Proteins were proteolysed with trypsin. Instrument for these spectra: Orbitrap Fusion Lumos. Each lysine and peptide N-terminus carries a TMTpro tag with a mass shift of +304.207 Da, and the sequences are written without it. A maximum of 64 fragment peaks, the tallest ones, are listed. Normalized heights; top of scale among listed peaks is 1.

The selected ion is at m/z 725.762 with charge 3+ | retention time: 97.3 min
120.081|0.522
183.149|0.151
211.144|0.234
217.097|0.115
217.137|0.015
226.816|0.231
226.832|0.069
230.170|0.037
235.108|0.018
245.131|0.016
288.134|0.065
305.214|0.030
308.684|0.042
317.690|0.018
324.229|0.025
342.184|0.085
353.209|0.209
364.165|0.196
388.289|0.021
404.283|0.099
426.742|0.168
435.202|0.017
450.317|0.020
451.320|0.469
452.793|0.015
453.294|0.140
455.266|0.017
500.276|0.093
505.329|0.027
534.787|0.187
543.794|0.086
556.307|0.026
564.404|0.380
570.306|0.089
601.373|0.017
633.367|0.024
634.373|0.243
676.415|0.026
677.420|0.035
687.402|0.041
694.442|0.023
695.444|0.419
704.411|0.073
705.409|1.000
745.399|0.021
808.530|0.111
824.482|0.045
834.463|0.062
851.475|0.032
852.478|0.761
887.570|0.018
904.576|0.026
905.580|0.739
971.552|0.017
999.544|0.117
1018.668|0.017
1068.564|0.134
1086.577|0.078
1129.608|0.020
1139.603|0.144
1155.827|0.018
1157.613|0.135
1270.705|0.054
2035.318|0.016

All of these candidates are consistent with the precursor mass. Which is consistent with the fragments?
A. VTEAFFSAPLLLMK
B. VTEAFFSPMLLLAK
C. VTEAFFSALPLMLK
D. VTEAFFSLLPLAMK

C = VTEAFFSALPLMLK.

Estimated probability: 0.99
Peak labels:
- 120.081: imm. F
- 183.149: LP-CO internal
- 211.144: LP internal
- 217.097: FS-H2O internal
- 217.137: LM-CO internal
- 235.108: FS internal
- 245.131: LM internal
- 305.214: intact tag
- 324.229: LPL internal
- 342.184: PLM internal
- 404.283: b1
- 451.320: y1
- 453.294: y5²⁺
- 455.266: LPLM internal
- 505.329: b2
- 564.404: y2
- 634.373: b3
- 687.402: b4-H2O
- 695.444: y3
- 705.409: b4
- 808.530: y4
- 824.482: a5
- 834.463: b5-H2O
- 852.478: b5
- 905.580: y5
- 971.552: a6
- 999.544: b6
- 1018.668: y6
- 1068.564: b7-H2O
- 1086.577: b7
- 1139.603: b8-H2O
- 1157.613: b8
- 1270.705: b9